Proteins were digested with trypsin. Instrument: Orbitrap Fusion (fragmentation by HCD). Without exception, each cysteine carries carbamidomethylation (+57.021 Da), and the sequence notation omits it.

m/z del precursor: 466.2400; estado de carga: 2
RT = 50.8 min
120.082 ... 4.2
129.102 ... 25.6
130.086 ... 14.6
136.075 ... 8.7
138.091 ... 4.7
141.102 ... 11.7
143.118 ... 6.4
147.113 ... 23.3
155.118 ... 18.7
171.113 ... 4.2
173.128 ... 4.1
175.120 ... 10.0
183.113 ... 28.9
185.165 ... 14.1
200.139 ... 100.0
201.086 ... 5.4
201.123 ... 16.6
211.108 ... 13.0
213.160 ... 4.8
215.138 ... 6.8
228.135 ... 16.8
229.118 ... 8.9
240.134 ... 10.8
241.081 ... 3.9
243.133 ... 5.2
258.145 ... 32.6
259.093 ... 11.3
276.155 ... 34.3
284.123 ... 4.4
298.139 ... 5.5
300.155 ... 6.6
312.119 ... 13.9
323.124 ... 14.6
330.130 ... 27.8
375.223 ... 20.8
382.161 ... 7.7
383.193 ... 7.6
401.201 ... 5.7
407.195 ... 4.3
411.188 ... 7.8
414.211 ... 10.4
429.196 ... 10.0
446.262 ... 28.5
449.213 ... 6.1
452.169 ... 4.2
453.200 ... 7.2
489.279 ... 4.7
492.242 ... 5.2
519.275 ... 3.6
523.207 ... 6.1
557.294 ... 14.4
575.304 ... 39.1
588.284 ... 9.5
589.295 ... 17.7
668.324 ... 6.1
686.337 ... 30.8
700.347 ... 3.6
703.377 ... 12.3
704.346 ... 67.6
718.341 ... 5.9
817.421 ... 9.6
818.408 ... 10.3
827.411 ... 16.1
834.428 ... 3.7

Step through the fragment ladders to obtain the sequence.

The precursor ion at m/z 466.2400 carries charge 2+, so its neutral mass is 930.465 Da.

The y series goes from the C-terminus, and its starting value is water plus a proton (19.018):
y1 147.113: +128.095 = K
y2 276.155: +129.042 = E
y3 375.223: +99.068 = V
y4 446.262: +71.039 = A
y5 575.304: +129.042 = E
y6 704.346: +129.042 = E
Gap between the last y ion and the whole peptide (MH+): 227.13 = a mass that would fit A + R, or L/I + N, or Q + V

What the steps support is <gap 227.13>EEAVEK; they leave the rest open.

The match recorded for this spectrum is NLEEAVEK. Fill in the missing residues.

NL weighs 227.127, for the gap of 227.13.
Its calculated mass is 930.466 Da, and the precursor gives 930.465.

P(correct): 0.99
Annotated peaks:
129.102 → y_1-H2O
130.086 → y_1-NH3
143.118 → AV-CO internal
147.113 → y_1
171.113 → AV internal
200.139 → a_2
201.086 → EA internal
201.123 → VE-CO internal
211.108 → b_2-NH3
215.138 → LE-CO internal
228.135 → b_2
229.118 → VE internal
241.081 → EE-H2O internal
243.133 → LE internal
258.145 → y_2-H2O
259.093 → EE internal
276.155 → y_2
300.155 → EAV internal
312.119 → EEA-H2O internal
330.130 → EEA internal
375.223 → y_3
429.196 → EEAV internal
446.262 → y_4
557.294 → y_5-H2O
575.304 → y_5
686.337 → y_6-H2O
704.346 → y_6